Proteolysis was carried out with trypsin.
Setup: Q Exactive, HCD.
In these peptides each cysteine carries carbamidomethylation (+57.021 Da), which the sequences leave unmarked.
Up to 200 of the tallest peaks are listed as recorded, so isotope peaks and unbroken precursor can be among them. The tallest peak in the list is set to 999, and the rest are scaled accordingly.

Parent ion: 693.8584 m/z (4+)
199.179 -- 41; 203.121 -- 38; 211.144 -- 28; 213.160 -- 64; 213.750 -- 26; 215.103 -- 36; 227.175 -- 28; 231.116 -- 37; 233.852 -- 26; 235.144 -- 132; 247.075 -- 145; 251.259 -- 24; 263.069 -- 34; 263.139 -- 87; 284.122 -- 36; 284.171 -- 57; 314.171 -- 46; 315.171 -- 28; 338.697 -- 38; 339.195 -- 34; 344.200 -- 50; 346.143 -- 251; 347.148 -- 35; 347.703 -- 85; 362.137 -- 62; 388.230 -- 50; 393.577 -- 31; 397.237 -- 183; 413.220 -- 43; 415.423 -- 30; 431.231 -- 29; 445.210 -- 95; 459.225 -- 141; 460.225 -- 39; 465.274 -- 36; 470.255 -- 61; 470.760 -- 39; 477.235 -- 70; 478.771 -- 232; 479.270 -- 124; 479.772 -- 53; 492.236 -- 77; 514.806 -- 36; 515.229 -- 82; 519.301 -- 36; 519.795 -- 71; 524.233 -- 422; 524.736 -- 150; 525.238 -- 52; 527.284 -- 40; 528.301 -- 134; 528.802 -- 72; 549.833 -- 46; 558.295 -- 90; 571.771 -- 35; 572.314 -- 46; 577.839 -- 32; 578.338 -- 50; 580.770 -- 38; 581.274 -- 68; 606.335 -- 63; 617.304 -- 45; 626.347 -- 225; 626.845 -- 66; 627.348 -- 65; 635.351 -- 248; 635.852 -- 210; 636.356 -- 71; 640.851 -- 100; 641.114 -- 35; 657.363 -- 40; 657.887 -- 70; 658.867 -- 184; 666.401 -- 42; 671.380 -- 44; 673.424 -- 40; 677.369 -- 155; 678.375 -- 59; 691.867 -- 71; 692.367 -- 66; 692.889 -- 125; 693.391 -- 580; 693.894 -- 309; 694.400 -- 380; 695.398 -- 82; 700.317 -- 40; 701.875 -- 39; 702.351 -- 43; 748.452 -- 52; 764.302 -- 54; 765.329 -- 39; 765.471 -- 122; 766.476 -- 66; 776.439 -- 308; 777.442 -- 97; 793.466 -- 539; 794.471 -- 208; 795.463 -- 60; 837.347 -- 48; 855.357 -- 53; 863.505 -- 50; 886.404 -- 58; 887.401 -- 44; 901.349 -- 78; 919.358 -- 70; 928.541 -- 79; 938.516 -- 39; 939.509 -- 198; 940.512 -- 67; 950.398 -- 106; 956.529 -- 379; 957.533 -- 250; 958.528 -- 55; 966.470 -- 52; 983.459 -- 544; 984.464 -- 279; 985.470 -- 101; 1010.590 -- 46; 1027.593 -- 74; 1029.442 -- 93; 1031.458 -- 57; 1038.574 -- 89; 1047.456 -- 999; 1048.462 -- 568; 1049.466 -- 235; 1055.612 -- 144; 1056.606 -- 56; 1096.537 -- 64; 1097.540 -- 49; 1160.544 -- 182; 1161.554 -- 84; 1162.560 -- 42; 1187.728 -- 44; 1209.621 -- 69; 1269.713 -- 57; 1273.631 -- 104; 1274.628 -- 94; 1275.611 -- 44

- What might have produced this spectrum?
  QQRPLAVYVVDMVLLPGEM[Oxidation]FGEHK (prob. 0.99)

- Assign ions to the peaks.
  199.179 = int. LL-CO; 203.121 = int. MV-CO; 211.144 = int. PL; 213.160 = int. VL; 215.103 = int. VD; 227.175 = int. LL; 231.116 = int. MV; 235.144 = int. VY-CO; 247.075 = int. DM; 263.139 = int. VY; 284.122 = int. PGE; 284.171 = y2; 314.171 = int. VVD; 338.697 = b6-H2O 2+; 344.200 = int. MVL; 346.143 = int. VDM; 347.148 = int. VDM 13C; 347.703 = b6 2+; 388.230 = b7-H2O 2+; 397.237 = b7 2+; 413.220 = b3; 445.210 = int. VVDM; 459.225 = int. DMVL; 460.225 = int. DMVL 13C; 470.255 = b8-NH3 2+; 470.760 = b8-NH3 2+ 13C; 477.235 = int. YVVD; 478.771 = b8 2+; 479.270 = b8 2+ 13C; 479.772 = b8 2+ 13C2; 492.236 = y9-CH4SO 2+; 515.229 = y9-H2O 2+; 519.301 = b9-H2O 2+; 519.795 = b9-NH3 2+; 524.233 = y9 2+; 524.736 = y9 2+ 13C; 525.238 = y9 2+ 13C2; 528.301 = b9 2+; 528.802 = b9 2+ 13C; 571.771 = y10-H2O 2+; 577.839 = b10 2+; 580.770 = y10 2+; 606.335 = b5-NH3; 617.304 = y5; 626.347 = b11-H2O 2+; 626.845 = b11-H2O 2+ 13C; 627.348 = b11-H2O 2+ 13C2; 635.351 = b11 2+; 635.852 = b11 2+ 13C; 636.356 = b11 2+ 13C2; 677.369 = b6-NH3; 678.375 = b6-NH3 13C; 691.867 = b12-H2O 2+; 692.367 = b12-H2O 2+ 13C; 765.471 = a7; 766.476 = a7 13C; 776.439 = b7-NH3; 777.442 = b7-NH3 13C; 793.466 = b7; 794.471 = b7 13C; 863.505 = b15 2+; 886.404 = y8-CH4SO; 887.401 = y8-CH4SO 13C; 928.541 = a8; 938.516 = b8-H2O; 939.509 = b8-NH3; 940.512 = b8-NH3 13C; 950.398 = y8; 956.529 = b8; 957.533 = b8 13C; 958.528 = b8 13C2; 983.459 = y9-CH4SO; 984.464 = y9-CH4SO 13C; 985.470 = y9-CH4SO 13C2; 1029.442 = y9-H2O; 1038.574 = b9-NH3; 1047.456 = y9; 1048.462 = y9 13C; 1049.466 = y9 13C2; 1055.612 = b9; 1056.606 = b9 13C; 1096.537 = y10-CH4SO; 1097.540 = y10-CH4SO 13C; 1160.544 = y10; 1161.554 = y10 13C; 1162.560 = y10 13C2; 1209.621 = y11-CH4SO; 1269.713 = b11; 1273.631 = y11; 1274.628 = y11 13C

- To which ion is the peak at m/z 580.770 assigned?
  m/z 580.770 is due to y10 2+, that is, the last 10 residues (LPGEMFGEHK), charge 2+.

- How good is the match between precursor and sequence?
  Calculated m/z 693.8607 implies an error of -3.4 ppm.